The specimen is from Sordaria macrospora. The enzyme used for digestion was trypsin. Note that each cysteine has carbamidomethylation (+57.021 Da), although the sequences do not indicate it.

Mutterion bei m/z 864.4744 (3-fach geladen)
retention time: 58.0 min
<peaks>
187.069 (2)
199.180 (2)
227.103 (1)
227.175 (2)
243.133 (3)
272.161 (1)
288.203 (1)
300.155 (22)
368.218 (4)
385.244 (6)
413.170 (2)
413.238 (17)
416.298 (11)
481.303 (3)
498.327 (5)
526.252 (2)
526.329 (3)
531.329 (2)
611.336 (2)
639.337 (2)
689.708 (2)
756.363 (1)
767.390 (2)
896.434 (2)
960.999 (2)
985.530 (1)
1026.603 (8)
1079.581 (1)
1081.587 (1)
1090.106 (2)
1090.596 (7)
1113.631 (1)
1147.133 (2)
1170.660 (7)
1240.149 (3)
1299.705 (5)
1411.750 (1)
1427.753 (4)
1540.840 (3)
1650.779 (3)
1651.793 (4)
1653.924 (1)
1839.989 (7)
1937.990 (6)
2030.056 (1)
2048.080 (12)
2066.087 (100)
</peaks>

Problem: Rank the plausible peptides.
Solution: IGELLPEGELLQEGSPGNKVDLRK
Match confidence: near certain

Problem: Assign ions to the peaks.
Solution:
199.180	int(LL-CO)
227.103	int(PE)
227.175	int(LL)
243.133	int(EL)
272.161	a3
300.155	b3
385.244	a4
413.238	b4
416.298	y3
526.252	int(PEGEL)
531.329	y4
639.337	int(PEGELL)
1026.603	y9
1113.631	y10
1170.660	y11
1299.705	y12
1427.753	y13
1540.840	y14
1653.924	y15
1839.989	y17
2048.080	y19-H2O
2066.087	y19